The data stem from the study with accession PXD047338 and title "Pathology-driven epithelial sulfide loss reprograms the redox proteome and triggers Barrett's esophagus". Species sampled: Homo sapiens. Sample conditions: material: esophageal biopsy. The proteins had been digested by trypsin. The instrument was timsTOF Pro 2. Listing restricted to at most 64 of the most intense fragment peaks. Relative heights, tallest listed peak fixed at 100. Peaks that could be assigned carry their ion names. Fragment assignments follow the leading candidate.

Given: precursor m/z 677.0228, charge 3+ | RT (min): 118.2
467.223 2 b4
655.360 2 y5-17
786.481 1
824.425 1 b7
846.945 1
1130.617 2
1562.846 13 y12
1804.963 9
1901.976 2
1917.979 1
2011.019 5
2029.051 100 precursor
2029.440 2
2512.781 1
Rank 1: QNLE(-18.01)PLFEQYINNLRR, probability 35%; alternatively none of these, probability 65%
Precursor neutral mass: 2028.047 Da